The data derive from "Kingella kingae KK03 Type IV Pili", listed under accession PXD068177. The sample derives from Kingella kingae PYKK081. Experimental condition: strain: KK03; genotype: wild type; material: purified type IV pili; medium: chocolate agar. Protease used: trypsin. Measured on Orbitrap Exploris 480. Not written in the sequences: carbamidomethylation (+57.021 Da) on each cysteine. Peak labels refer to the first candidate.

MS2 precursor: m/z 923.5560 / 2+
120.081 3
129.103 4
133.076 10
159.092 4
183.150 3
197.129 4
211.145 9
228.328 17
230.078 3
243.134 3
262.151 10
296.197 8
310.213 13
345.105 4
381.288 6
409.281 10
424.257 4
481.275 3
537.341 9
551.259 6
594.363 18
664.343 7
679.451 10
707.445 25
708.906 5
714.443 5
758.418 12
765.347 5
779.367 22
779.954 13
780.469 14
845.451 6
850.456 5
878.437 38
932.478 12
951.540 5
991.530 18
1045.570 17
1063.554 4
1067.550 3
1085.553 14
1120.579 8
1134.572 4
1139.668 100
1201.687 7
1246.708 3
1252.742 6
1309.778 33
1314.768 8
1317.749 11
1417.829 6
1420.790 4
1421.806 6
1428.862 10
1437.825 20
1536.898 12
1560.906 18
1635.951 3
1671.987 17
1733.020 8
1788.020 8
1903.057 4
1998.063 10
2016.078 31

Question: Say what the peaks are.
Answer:
y11 1139.668
y12 +I 1252.742
y13 +G 1309.778
y14 +Q 1437.825
y15 +V 1536.898
y17 +PV 1733.020
b2 +LP 211.145
b3 +V 310.213
b4 +V 409.281
b5 +Q 537.341
b6 +G 594.363
b7 +I 707.445
b12 1246.708
b13 +A 1317.749
y1-H2O 129.103
a2 183.150
a4 381.288
a7 679.451
internal PVV 296.197
internal PVVQ 424.257
internal PVVQG 481.275

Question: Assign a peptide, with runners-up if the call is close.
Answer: LPVVQGIPLEAEAVLAVK
ID confidence: secure, 99%

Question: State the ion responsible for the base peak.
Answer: At m/z 1139.668: y11, corresponding to the last 11 residues (PLEAEAVLAVK), charge 1+.

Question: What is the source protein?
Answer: Outer membrane protein assembly factor BamE (smpA, A0AAX2J703), residues 30 to 47.